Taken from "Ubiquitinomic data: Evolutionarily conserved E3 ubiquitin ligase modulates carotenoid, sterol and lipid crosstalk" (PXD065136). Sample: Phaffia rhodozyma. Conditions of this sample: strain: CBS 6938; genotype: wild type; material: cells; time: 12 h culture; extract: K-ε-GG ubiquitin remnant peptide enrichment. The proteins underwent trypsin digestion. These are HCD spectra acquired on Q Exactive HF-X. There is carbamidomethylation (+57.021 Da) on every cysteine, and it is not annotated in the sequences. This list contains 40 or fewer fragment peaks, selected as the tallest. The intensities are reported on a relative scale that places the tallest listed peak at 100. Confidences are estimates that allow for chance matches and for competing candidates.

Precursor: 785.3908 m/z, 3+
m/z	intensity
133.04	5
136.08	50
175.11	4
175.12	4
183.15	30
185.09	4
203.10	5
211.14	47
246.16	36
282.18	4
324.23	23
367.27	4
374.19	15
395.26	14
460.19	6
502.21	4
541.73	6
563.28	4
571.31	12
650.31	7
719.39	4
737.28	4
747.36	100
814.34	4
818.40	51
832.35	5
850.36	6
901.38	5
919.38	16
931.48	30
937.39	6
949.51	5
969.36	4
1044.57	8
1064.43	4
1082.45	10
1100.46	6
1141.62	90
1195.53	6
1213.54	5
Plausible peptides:
1. TTCTSEGLSYIPLIAPSTTDAR - 0.99
Mods: only the fixed ones
Error: +1.5 ppm
Bond coverage: 14 of 21
Protein: Tryptophan synthase (A0A0F7SQ36)
Neutral mass: 2353.151 Da
Peaks accounted for:
| m/z | ion |
|---|---|
| 133.04 | C(cam) immonium |
| 136.08 | Y immonium |
| 175.11 | a2 |
| 175.12 | y1 |
| 183.15 | internal-IP-28 |
| 185.09 | b2-18 |
| 203.10 | b2 |
| 211.14 | internal-IP |
| 246.16 | y2 |
| 282.18 | internal-IAP |
| 324.23 | internal-IPL |
| 374.19 | y7^2 |
| 395.26 | internal-PLIA |
| 502.21 | internal-PSTTD |
| 563.28 | y5 |
| 571.31 | y11^2 |
| 650.31 | y6 |
| 737.28 | b7 |
| 747.36 | y7 |
| 818.40 | y8 |
| 832.35 | b8-18 |
| 850.36 | b8 |
| 919.38 | b9-18 |
| 931.48 | y9 |
| 937.39 | b9 |
| 1044.57 | y10 |
| 1082.45 | b10-18 |
| 1100.46 | b10 |
| 1141.62 | y11 |
| 1195.53 | b11-18 |
| 1213.54 | b11 |